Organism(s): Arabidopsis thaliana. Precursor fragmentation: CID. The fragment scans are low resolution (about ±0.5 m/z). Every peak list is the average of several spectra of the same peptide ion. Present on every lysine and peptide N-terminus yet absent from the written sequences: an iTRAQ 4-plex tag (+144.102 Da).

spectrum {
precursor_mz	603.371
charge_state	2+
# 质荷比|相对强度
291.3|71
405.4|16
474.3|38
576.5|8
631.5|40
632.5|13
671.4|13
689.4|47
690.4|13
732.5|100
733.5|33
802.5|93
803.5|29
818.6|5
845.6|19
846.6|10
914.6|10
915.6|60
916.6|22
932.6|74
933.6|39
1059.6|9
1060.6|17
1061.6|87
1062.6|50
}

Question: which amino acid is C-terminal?
K, lysine.

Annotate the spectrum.
y1+ +K (291.3); y4+ +NII (631.5); y5+ +T (732.5); y6+ +I (845.6); y7+ +S (932.6); b3+ +ESI (474.3); b5+ +TN (689.4); b6+ +I (802.5); b7+ +I (915.6); y7-H2O+ (914.6); b5-H2O+ (671.4); y4+ iso1 (632.5); b5+ iso1 (690.4); y5+ iso1 (733.5); b6+ iso1 (803.5); y6+ iso1 (846.6); b7+ iso1 (916.6); y7+ iso1 (933.6)

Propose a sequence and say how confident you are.
ESITNIIK
Probability correct: 0.99

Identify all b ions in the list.
b3, b5, b6 and b7.

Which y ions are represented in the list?
y1, y4, y5, y6 and y7.

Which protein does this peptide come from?
Trigger factor-like protein TIG, Chloroplastic (TIG, Q8S9L5), residues 468 to 475.